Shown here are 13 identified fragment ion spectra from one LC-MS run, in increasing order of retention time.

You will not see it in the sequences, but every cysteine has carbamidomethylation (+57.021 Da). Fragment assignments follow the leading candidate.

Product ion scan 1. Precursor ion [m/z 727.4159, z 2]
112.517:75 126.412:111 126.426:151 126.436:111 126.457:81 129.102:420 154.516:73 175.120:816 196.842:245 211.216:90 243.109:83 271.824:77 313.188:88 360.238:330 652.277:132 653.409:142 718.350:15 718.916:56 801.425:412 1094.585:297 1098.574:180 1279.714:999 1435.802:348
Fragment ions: 175.120 = y1, 313.188 = b3, 360.238 = y3, 653.409 = b6, 801.425 = y8, 1279.714 = b13
First choice: LAQLARPSAGEGKR
Certainty: 90%

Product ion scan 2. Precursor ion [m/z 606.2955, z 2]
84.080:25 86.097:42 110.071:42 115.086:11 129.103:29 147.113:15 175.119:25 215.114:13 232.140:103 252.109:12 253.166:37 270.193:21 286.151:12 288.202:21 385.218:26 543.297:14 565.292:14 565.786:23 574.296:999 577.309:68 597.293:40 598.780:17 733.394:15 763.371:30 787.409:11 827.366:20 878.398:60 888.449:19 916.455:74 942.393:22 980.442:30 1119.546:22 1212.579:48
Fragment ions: 86.097 = Imm-L/I, 175.119 = y1, 215.114 = y2-NH3, 232.140 = y2, 253.166 = b2-NH3, 270.193 = b2, 385.218 = b3, 574.296 = prec-CH4SO++, 597.293 = prec-H2O++, 763.371 = y7-CH4SO, 787.409 = b7-CH4SO, 827.366 = y7, 878.398 = y8-CH4SO, 916.455 = b8-CH4SO, 942.393 = y8, 980.442 = b8
First choice: IRDGYM(ox)VEGR
Certainty: 90%

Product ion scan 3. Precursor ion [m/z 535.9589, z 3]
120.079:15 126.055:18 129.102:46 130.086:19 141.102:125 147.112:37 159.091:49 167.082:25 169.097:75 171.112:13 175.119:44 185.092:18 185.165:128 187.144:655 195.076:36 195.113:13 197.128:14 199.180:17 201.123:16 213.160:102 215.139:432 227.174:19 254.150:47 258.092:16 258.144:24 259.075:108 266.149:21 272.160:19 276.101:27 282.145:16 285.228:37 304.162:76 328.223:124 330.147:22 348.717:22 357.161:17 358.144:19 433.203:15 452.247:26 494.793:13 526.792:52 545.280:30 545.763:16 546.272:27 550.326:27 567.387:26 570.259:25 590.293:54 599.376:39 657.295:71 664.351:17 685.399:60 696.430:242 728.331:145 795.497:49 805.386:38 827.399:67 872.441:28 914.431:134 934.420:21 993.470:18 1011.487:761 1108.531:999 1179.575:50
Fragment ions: 141.102 = int AP-CO, 167.082 = int PS-H2O, 169.097 = int AP, 171.112 = int VA, 175.119 = y1, 185.092 = int PS, 185.165 = int LV-CO, 187.144 = a2, 195.113 = int PP, 197.128 = b2-H2O, 199.180 = int LL-CO, 213.160 = int LV, 215.139 = b2, 227.174 = int LL, 258.144 = int SVA, 266.149 = int APP, 282.145 = int PPS, 304.162 = y2, 328.223 = b3, 433.203 = y3, 452.247 = int PPSVA, 545.763 = y10-H2O++, 570.259 = y4, 590.293 = y11++, 657.295 = y5, 728.331 = y6, 827.399 = y7, 914.431 = y8, 993.470 = y9-H2O, 1011.487 = y9, 1108.531 = y10, 1179.575 = y11
First choice: TLLVAPPSVASHEER
Certainty: 99%

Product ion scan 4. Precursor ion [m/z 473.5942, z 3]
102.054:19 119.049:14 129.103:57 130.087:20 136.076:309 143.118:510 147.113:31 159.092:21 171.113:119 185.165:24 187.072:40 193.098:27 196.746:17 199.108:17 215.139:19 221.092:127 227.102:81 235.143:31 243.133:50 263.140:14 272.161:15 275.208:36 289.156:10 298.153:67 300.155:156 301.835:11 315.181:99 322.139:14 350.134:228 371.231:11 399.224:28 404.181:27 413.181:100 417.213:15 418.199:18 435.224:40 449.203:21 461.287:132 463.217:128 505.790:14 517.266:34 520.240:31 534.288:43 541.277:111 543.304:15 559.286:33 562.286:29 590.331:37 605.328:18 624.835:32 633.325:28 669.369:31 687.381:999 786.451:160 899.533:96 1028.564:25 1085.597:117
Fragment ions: 102.054 = Imm-E, 129.103 = y1-H2O, 130.087 = y1-NH3, 136.076 = Imm-Y, 143.118 = a2, 147.113 = y1, 159.092 = Imm-W, 171.113 = b2, 187.072 = int GE, 193.098 = int YG-CO, 199.108 = int PE-CO, 215.139 = int EL-CO, 221.092 = int YG, 227.102 = int PE, 235.143 = int VY-CO, 243.133 = int EL, 263.140 = int VY, 275.208 = y2, 300.155 = int GEL, 315.181 = int WK, 350.134 = int YGE, 399.224 = int GELV, 413.181 = int PEW, 449.203 = int VYGE, 461.287 = y3, 463.217 = int YGEL, 505.790 = y8-H2O++, 520.240 = b5, 541.277 = int PEWK, 543.304 = y9++, 590.331 = y4, 605.328 = a6, 624.835 = y10++, 633.325 = b6, 669.369 = y5-H2O, 687.381 = y5, 786.451 = y6, 899.533 = y7, 1085.597 = y9
First choice: AVYGELVPEWKK
Certainty: 99%

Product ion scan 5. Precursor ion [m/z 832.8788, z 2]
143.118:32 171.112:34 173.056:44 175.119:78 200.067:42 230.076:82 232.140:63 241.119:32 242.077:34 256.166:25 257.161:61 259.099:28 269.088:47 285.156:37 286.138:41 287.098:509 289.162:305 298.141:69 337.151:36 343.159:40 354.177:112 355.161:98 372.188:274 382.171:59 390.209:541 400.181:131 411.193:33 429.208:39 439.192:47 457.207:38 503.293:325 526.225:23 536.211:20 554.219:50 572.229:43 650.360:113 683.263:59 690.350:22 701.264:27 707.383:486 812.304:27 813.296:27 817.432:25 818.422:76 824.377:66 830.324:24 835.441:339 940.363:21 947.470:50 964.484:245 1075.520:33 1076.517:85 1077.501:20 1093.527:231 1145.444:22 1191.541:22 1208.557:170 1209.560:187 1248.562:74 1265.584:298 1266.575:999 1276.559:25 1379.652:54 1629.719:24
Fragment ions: 143.118 = int GL-CO, 171.112 = int GL, 173.056 = b2, 175.119 = y1, 230.076 = b3, 232.140 = y2, 269.088 = b4-H2O, 285.156 = int GGGL, 286.138 = int LGD, 287.098 = b4, 289.162 = y3, 343.159 = int GLGD, 372.188 = a5, 382.171 = b5-H2O, 390.209 = y4, 400.181 = b5, 429.208 = a6, 439.192 = b6-H2O, 457.207 = b6, 503.293 = y5, 554.219 = b7-H2O, 572.229 = b7, 650.360 = y6, 683.263 = b8-H2O, 690.350 = y7-NH3, 707.383 = y7, 812.304 = b9-H2O, 817.432 = y8-H2O, 818.422 = y8-NH3, 830.324 = b9, 835.441 = y8, 940.363 = b10-H2O, 964.484 = y9, 1075.520 = y10-H2O, 1093.527 = y10, 1145.444 = b12-NH3, 1208.557 = y11, 1209.560 = y11 M+1, 1248.562 = y12-NH3, 1265.584 = y12
First choice: DGGGLGDEEQGFITGGR
Certainty: 99%

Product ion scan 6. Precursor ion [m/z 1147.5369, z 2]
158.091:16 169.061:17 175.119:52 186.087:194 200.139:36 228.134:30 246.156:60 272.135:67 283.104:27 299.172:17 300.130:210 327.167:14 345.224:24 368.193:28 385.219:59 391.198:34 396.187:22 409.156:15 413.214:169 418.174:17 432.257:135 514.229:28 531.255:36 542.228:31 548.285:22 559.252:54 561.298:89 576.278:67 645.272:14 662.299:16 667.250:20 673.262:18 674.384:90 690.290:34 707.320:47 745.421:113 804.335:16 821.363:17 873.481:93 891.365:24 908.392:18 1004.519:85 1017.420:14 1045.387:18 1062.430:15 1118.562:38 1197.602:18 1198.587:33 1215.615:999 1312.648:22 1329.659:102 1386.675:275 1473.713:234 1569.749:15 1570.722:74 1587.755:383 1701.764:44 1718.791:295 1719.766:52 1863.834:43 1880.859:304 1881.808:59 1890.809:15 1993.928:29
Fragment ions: 158.091 = a2, 169.061 = b2-NH3, 175.119 = y1, 186.087 = b2, 200.139 = int NI-CO, 228.134 = int NI, 246.156 = y2, 272.135 = a3, 283.104 = b3-NH3, 299.172 = int ANI, 300.130 = b3, 345.224 = y3, 385.219 = a4, 391.198 = int NIY, 396.187 = b4-NH3, 409.156 = int YMN, 413.214 = b4, 432.257 = y4, 548.285 = a5, 559.252 = b5-NH3, 561.298 = y5, 576.278 = b5, 674.384 = y6, 690.290 = b6-NH3, 707.320 = b6, 745.421 = y7, 804.335 = b7-NH3, 821.363 = b7, 873.481 = y8, 891.365 = b8-NH3, 908.392 = b8, 1004.519 = y9, 1062.430 = b10-NH3, 1118.562 = y10, 1197.602 = y11-H2O, 1198.587 = y11-NH3, 1215.615 = y11, 1329.659 = y12, 1386.675 = y13, 1473.713 = y14, 1569.749 = y15-H2O, 1570.722 = y15-NH3, 1587.755 = y15, 1701.764 = y16-NH3, 1718.791 = y16, 1863.834 = y17-H2O
First choice: NANIYMNSGNPNMQALESVAR
Certainty: 99%

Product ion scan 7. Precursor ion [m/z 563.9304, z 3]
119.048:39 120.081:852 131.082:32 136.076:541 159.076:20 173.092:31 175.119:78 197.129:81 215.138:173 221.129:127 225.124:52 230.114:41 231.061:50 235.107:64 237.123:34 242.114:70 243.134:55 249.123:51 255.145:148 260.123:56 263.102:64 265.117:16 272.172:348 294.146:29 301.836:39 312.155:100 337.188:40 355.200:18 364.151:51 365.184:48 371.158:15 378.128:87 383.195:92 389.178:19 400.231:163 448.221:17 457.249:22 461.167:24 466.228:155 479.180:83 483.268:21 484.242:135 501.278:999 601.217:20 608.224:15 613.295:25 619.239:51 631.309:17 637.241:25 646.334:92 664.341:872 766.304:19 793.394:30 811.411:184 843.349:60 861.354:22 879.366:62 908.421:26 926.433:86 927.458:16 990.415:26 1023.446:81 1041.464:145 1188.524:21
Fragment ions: 120.081 = Imm-F, 131.082 = int SA-CO, 136.076 = Imm-Y, 159.076 = int SA, 173.092 = int AT, 175.119 = y1, 215.138 = a2, 221.129 = int TF-CO, 225.124 = b2-H2O, 230.114 = int TQ, 231.061 = int DD, 235.107 = int FD-CO, 237.123 = int YT-CO, 242.114 = int SAT-H2O, 243.134 = b2, 249.123 = int TF, 255.145 = y2-NH3, 260.123 = int SAT, 263.102 = int FD, 265.117 = int YT, 272.172 = y2, 312.155 = b3-H2O, 364.151 = int TFD, 378.128 = int FDD, 383.195 = b4-H2O, 400.231 = y3, 479.180 = int TFDD, 483.268 = y4-H2O, 484.242 = b5-H2O, 501.278 = y4, 631.309 = b6-H2O, 646.334 = y5-H2O, 664.341 = y5, 793.394 = y6-H2O, 811.411 = y6, 861.354 = b8-H2O, 879.366 = b8, 908.421 = y7-H2O, 926.433 = y7, 1023.446 = y8-H2O, 1041.464 = y8, 1188.524 = y9
First choice: ELSATFDDFYTQPR
Certainty: 99%

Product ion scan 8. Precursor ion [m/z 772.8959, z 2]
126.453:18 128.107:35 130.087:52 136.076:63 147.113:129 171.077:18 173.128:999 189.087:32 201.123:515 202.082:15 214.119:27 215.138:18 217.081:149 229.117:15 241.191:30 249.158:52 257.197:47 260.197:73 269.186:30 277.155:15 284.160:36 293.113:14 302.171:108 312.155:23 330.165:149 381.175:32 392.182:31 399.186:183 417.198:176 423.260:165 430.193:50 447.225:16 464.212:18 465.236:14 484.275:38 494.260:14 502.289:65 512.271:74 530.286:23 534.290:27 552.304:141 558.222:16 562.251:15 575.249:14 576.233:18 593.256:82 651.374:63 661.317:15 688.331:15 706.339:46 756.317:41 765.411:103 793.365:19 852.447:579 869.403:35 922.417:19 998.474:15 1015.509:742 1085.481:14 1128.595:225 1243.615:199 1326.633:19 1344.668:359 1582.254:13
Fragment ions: 130.087 = y1-NH3, 136.076 = Imm-Y, 147.113 = y1, 173.128 = a2, 189.087 = int TD-CO, 201.123 = b2, 202.082 = int SN, 214.119 = int NV, 215.138 = int IT, 217.081 = int TD, 229.117 = int DL, 249.158 = int LY-CO, 260.197 = y2, 277.155 = int LY, 284.160 = b3-H2O, 293.113 = int EY, 302.171 = b3, 312.155 = int ITD-H2O, 330.165 = int ITD, 392.182 = int DLY, 399.186 = b4-H2O, 417.198 = b4, 423.260 = y3, 430.193 = int SNVE, 464.212 = int YSNV, 502.289 = a5, 512.271 = b5-H2O, 530.286 = b5, 534.290 = y4-H2O, 552.304 = y4, 651.374 = y5, 765.411 = y6, 852.447 = y7, 998.474 = y8-NH3, 1015.509 = y8, 1128.595 = y9, 1243.615 = y10, 1344.668 = y11
First choice: SITDLYSNVEYIK
Certainty: 99%

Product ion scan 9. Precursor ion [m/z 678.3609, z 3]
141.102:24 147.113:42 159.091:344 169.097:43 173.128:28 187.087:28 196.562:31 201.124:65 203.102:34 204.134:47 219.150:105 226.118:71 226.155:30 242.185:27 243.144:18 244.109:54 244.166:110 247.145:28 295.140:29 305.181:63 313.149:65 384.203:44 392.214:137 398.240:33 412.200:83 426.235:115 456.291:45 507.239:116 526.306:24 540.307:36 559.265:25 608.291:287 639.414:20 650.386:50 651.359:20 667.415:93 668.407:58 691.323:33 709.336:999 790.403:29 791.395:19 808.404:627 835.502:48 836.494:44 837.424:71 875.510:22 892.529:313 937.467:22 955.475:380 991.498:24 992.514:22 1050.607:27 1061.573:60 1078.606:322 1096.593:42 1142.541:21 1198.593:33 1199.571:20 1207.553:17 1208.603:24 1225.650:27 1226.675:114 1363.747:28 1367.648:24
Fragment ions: 141.102 = int PA-CO, 147.113 = y1, 159.091 = Imm-W, 169.097 = int PA, 173.128 = int VT-CO, 201.124 = int VT, 203.102 = int TT, 204.134 = y2, 219.150 = int FV-CO, 226.118 = int PAG, 242.185 = b2, 244.109 = int GW, 247.145 = int FV, 295.140 = int PTN-H2O, 305.181 = y3, 313.149 = int PTN, 392.214 = y4, 412.200 = int PAGW, 426.235 = int LPTN, 507.239 = y5, 559.265 = int PAGWF, 608.291 = y6, 639.414 = a6, 650.386 = b6-NH3, 667.415 = b6, 691.323 = y7-H2O, 709.336 = y7, 790.403 = y8-H2O, 808.404 = y8, 835.502 = b8, 875.510 = b9-NH3, 892.529 = b9, 937.467 = y9-H2O, 955.475 = y9, 1050.607 = a10, 1061.573 = b10-NH3, 1078.606 = b10
First choice: KLPTNLPAGWFVTTDSTGK
Certainty: 99%

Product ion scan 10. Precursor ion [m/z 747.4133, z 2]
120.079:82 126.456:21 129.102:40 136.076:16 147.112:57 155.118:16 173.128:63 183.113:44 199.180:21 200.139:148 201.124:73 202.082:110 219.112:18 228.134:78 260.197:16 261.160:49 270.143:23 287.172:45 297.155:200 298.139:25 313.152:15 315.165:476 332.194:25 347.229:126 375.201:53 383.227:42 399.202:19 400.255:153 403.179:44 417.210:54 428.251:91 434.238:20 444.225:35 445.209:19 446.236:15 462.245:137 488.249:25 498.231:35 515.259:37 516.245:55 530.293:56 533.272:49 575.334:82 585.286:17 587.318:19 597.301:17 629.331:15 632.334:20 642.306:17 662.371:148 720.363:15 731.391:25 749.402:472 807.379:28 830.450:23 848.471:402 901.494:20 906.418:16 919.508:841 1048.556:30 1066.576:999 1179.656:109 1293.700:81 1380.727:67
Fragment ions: 120.079 = Imm-F, 129.102 = y1-H2O, 147.112 = y1, 173.128 = a2, 183.113 = b2-H2O, 200.139 = int NL-CO, 201.124 = b2, 202.082 = int SN, 219.112 = int FA, 228.134 = int NL, 260.197 = y2, 261.160 = int LF, 287.172 = a3, 297.155 = b3-H2O, 298.139 = b3-NH3, 315.165 = b3, 332.194 = int LFA, 347.229 = y3, 375.201 = y7++, 400.255 = a4, 403.179 = int SSLD, 428.251 = b4, 446.236 = int NLFA, 575.334 = y5, 629.331 = b6-NH3, 662.371 = y6, 731.391 = y7-H2O, 749.402 = y7, 830.450 = y8-H2O, 848.471 = y8, 919.508 = y9, 1048.556 = y10-H2O, 1066.576 = y10, 1179.656 = y11, 1293.700 = y12, 1380.727 = y13
First choice: ISNLFAVSSLDSLK
Certainty: 99%

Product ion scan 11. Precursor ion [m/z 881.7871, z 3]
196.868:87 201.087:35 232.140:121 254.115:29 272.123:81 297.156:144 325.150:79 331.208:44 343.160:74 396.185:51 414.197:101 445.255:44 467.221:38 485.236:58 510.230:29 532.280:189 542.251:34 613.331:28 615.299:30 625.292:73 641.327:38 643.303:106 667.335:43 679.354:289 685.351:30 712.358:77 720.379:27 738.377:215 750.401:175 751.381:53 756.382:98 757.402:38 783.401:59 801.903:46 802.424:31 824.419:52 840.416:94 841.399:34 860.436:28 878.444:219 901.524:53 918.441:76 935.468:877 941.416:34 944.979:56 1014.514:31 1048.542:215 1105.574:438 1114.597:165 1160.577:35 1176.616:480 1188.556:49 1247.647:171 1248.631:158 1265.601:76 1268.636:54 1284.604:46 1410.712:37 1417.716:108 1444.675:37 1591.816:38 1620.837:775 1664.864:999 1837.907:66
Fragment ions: 201.087 = b2, 232.140 = y2, 254.115 = b3-H2O, 272.123 = b3, 297.156 = int PAQ, 325.150 = b4-H2O, 331.208 = y3, 343.160 = b4, 396.185 = b5-H2O, 414.197 = b5, 445.255 = y4, 467.221 = b6-H2O, 485.236 = b6, 532.280 = y5, 542.251 = b7, 625.292 = b8-H2O, 643.303 = b8, 679.354 = y6, 738.377 = b9-H2O, 756.382 = b9, 860.436 = y18++, 878.444 = y8, 918.441 = y9-NH3, 935.468 = y9, 1048.542 = y10, 1105.574 = y11, 1176.616 = y12, 1247.647 = y13, 1248.631 = y28-H2O++, 1265.601 = b15-H2O, 1591.816 = y17
First choice: EAAAAAGTLPAQSSGLAAGLGQAFSNVGR
Certainty: 99%

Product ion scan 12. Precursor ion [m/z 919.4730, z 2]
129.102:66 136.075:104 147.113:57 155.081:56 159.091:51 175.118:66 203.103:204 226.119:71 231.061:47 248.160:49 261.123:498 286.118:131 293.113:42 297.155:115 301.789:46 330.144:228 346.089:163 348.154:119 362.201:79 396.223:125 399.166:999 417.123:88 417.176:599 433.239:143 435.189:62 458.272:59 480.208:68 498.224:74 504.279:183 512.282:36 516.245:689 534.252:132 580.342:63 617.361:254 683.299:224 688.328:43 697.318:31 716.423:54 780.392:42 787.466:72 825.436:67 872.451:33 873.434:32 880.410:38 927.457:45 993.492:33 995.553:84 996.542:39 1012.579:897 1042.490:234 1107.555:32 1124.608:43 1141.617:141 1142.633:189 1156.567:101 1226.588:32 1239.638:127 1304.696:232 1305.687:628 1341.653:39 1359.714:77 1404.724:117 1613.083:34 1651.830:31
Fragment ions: 129.102 = y1-H2O, 136.075 = Imm-Y, 147.113 = y1, 226.119 = int PQ, 248.160 = y2, 261.123 = b2, 293.113 = int YE, 297.155 = int PQA, 330.144 = b3-H2O, 348.154 = b3, 362.201 = y3, 396.223 = int PQAV, 417.176 = b4-H2O, 433.239 = y4, 435.189 = b4, 458.272 = y9++, 504.279 = y5, 516.245 = b5-H2O, 534.252 = b5, 580.342 = int PQAVLA, 617.361 = y6, 697.318 = b6, 716.423 = y7, 787.466 = y8, 995.553 = y10-NH3, 1012.579 = y10, 1124.608 = y11-NH3, 1141.617 = y11, 1304.696 = y12
First choice: (ac)-AFSSVYEPQAVLAANTK
Certainty: 99%

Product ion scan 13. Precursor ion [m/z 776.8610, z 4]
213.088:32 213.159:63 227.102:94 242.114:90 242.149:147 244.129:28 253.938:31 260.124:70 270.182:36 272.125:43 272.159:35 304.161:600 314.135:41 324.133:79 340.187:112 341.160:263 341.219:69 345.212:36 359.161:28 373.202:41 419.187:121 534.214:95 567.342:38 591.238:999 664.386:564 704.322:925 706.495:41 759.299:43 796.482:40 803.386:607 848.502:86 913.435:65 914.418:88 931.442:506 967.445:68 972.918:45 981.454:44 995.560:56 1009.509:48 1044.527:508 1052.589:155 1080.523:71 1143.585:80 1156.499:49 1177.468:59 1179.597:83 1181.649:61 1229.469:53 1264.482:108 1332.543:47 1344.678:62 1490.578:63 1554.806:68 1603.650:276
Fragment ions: 213.159 = int VL, 227.102 = int PE, 242.149 = int LQ, 244.129 = a3, 270.182 = int VIG, 272.125 = b3, 272.159 = int ATV, 304.161 = y2, 314.135 = int SPE, 340.187 = int PEI, 341.219 = int VLQ, 359.161 = b4, 419.187 = y3, 534.214 = y4, 591.238 = y5, 704.322 = y6, 803.386 = y7, 913.435 = y8-H2O, 914.418 = y8-NH3, 931.442 = y8, 972.918 = b18-NH3++, 1044.527 = y9, 1143.585 = y10, 1177.468 = b11, 1264.482 = b12, 1490.578 = b14, 1603.650 = b15
First choice: GDVSM(ox)GDNHTFSPEIWATVLQVIGDDER
Certainty: 99%
Likely interfering peptide: TTGIVLDSGDGVTHVVPIYEGFALPHAIAR/4 at m/z 777.16, with 260.124 = b3, 664.386 = y6, 848.502 = y8, 1052.589 = y10

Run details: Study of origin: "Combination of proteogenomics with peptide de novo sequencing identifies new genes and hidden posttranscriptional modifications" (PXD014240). The sample under study is from Sordaria macrospora. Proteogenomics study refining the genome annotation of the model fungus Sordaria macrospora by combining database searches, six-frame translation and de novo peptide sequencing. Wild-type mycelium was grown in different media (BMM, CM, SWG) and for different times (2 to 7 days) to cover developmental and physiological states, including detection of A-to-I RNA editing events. The sample: strain: R19027 (wild type); genotype: wild type; genome: PRJNA391581; material: mycelium; time: 7 days; medium: BMM liquid medium; method: trypsin digestion, pH 8. The peptides come from proteins digested with trypsin.